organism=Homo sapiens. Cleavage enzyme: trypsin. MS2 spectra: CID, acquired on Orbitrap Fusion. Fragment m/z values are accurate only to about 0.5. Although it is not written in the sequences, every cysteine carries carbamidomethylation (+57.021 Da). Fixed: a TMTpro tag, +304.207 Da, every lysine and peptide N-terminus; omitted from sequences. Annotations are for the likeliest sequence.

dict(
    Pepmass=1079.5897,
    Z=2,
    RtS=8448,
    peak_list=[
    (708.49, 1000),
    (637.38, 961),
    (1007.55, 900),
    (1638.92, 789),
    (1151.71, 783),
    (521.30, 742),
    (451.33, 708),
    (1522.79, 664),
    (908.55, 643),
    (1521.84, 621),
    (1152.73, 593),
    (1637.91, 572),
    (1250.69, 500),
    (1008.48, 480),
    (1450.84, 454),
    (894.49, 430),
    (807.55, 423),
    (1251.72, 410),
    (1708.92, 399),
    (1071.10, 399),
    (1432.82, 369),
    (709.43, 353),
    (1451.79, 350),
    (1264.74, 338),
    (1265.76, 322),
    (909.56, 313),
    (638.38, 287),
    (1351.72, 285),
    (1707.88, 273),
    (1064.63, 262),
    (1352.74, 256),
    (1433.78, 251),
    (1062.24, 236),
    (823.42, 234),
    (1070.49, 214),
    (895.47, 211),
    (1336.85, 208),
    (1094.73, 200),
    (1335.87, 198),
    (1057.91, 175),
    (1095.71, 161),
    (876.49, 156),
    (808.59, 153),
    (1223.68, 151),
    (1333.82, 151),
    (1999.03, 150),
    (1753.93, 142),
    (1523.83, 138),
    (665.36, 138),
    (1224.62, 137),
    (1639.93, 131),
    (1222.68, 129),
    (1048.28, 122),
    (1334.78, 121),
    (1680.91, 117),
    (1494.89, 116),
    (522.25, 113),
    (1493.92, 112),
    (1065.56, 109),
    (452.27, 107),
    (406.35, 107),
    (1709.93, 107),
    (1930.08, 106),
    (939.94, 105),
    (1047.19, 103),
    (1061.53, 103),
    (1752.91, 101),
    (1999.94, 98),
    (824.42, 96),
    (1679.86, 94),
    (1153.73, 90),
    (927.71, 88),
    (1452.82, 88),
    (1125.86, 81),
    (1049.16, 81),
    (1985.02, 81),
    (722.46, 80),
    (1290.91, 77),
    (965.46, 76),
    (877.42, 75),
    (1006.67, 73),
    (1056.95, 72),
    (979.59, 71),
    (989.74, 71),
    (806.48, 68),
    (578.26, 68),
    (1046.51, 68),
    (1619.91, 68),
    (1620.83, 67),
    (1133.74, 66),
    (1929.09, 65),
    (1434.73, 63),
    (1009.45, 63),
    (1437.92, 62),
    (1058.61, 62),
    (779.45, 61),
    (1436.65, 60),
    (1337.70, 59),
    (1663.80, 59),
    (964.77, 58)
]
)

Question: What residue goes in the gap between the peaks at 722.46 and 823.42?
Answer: gap=100.96; residue=threonine (T); residue mass=101.05

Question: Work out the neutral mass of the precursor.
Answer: Taking the proton mass 1.00728 off the m/z and then multiplying by 2 gives 2157.165 Da.

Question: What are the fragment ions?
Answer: 451.33 y1 +K, 637.38 y2 +W, 708.49 y3 +A, 807.55 y4 +V, 908.55 y5 +T, 1094.73 y6 +W, 1151.71 y7 +G, 1264.74 y8 +L, 1335.87 y9 +A, 1493.92 y11 +GT, 1637.91 y13 +GS, 1752.91 y14 +D, 406.35 b1 +T, 521.30 b2 +D, 578.26 b3 +G, 665.36 b4 +S, 722.46 b5 +G, 823.42 b6 +T, 894.49 b7 +A, 1007.55 b8 +L, 1064.63 b9 +G, 1250.69 b10 +W, 1351.72 b11 +T, 1450.84 b12 +V, 1521.84 b13 +A, 1707.88 b14 +W, 1133.74 y7-H2O, 1619.91 y13-H2O, 806.48 b6-NH3, 876.49 b7-H2O, 1046.51 b9-H2O, 1432.82 b12-H2O, 979.59 a8, 1222.68 a10, 1679.86 a14, 1070.49 precursor-H2O++, 452.27 y1 M+1, 522.25 b2 M+1, 638.38 y2 M+1, 709.43 y3 M+1, 808.59 y4 M+1, 824.42 b6 M+1, 877.42 b7-H2O M+1, 895.47 b7 M+1, 909.56 y5 M+1, 1008.48 b8 M+1, 1065.56 b9 M+1, 1095.71 y6 M+1, 1152.73 y7 M+1, 1251.72 b10 M+1, 1265.76 y8 M+1, 1336.85 y9 M+1, 1352.74 b11 M+1, 1433.78 b12-H2O M+1, 1451.79 b12 M+1, 1494.89 y11 M+1, 1522.79 b13 M+1

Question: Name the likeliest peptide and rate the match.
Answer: TDGSGTALGWTVAWK
Reliability: 0.99